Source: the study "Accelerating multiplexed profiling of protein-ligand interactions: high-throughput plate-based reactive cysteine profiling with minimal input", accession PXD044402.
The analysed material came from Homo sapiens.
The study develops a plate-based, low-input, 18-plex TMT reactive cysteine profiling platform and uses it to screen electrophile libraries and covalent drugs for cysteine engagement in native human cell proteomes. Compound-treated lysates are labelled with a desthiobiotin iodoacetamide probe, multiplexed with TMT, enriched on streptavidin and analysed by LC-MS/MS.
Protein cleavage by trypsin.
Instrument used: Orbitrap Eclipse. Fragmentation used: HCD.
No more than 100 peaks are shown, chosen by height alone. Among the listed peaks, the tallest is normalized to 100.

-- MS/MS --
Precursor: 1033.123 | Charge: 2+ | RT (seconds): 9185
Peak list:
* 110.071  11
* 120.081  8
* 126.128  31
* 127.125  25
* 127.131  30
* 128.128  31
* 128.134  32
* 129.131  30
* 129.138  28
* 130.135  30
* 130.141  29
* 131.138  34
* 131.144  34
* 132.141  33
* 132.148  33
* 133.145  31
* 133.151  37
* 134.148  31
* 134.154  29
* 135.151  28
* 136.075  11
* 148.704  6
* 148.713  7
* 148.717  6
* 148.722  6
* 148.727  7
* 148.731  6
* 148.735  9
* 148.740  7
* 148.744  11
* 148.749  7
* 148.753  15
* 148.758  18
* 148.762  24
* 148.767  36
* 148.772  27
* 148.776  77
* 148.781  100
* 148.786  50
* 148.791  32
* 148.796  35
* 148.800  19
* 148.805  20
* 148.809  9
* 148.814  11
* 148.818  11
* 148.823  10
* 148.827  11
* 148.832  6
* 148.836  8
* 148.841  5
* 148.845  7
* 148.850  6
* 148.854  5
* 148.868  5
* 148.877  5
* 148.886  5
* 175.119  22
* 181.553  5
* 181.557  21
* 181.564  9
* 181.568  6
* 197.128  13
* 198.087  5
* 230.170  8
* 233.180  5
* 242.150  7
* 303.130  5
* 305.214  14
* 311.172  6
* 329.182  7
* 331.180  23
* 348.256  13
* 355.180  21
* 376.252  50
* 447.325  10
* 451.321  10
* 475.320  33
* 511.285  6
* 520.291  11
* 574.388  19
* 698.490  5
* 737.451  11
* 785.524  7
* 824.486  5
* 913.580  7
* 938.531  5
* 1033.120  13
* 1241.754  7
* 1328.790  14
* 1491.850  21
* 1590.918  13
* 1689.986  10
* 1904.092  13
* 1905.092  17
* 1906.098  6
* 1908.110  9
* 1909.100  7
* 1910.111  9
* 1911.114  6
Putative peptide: [+304.2071]-AVVYSNTIQSIIAIIR 0.99
Molecular formula: C88[13C]7H162N22[15N]2O26; Theoretical neutral mass: 2064.2268 Da; Explained intensity: 50%; Backbone bonds with an ion: 10 of 15; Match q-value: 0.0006; Observed mass: 2064.231 Da
Peak identities: 175.119 (y1), 698.490 (y6), 785.524 (y7), 913.580 (y8), 1241.754 (y11), 1328.790 (y12), 1491.850 (y13), 1590.918 (y14), 1689.986 (y15), 376.252 (b1), 475.320 (b2), 574.388 (b3), 737.451 (b4), 824.486 (b5), 938.531 (b6), 348.256 (a1), 447.325 (a2), 1033.120 (p^2), 303.130 (internal-SNT), 311.172 (internal-NTI-H2O), 329.182 (internal-NTI), 136.075 (imm(Y)), 305.214 (tag ion), 126.128 (reporter), 127.125 (reporter), 127.131 (reporter), 128.128 (reporter), 128.134 (reporter), 129.131 (reporter), 129.138 (reporter), 130.135 (reporter), 130.141 (reporter), 131.138 (reporter), 131.144 (reporter), 132.141 (reporter), 132.148 (reporter), 133.145 (reporter), 133.151 (reporter), 134.148 (reporter), 134.154 (reporter), 135.151 (reporter)